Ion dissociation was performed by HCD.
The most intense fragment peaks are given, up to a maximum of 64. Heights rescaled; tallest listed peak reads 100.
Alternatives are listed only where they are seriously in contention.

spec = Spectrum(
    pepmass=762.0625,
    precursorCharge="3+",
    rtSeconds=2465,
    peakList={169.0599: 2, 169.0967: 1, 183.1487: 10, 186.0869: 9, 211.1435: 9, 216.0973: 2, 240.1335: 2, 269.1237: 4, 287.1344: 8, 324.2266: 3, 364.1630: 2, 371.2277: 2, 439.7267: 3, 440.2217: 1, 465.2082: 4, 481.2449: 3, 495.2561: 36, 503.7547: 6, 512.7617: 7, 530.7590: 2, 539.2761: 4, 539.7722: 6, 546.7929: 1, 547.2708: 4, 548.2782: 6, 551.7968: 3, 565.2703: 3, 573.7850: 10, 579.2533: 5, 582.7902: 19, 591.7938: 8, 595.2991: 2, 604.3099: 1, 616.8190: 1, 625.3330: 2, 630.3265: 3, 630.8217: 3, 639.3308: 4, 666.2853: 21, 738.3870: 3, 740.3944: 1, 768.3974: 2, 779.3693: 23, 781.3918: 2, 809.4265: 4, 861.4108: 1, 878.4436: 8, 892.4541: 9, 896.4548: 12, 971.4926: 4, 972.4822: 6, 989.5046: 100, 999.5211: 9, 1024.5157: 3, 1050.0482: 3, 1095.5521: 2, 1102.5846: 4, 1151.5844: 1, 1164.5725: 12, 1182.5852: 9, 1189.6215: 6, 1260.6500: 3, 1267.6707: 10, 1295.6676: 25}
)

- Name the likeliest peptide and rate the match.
  ANTPDRLQQASLPLLSNTNCK
P(correct): 99%
Other possibilities: n/a

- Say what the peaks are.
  {"364.1630": "y3", "465.2082": "y4", "579.2533": "y5", "666.2853": "y6", "779.3693": "y7", "892.4541": "y8", "989.5046": "y9", "495.2561": "y9++", "1102.5846": "y10", "551.7968": "y10++", "1189.6215": "y11", "1260.6500": "y12", "999.5211": "y18++", "1050.0482": "y19++", "186.0869": "b2", "287.1344": "b3", "768.3974": "b7", "896.4548": "b8", "1024.5157": "b9", "512.7617": "b9++", "1095.5521": "b10", "548.2782": "b10++", "1182.5852": "b11", "591.7938": "b11++", "1295.6676": "b12", "971.4926": "y9-H2O", "972.4822": "y9-NH3", "169.0599": "b2-NH3", "269.1237": "b3-H2O", "878.4436": "b8-H2O", "439.7267": "b8-H2O++", "440.2217": "b8-NH3++", "503.7547": "b9-H2O++", "539.2761": "b10-H2O++", "1164.5725": "b11-H2O", "582.7902": "b11-H2O++", "639.3308": "b12-H2O++", "1267.6707": "a12", "183.1487": "internal LP-CO", "211.1435": "internal LP", "216.0973": "internal NT", "324.2266": "internal LPL", "738.3870": "internal PDRLQQ"}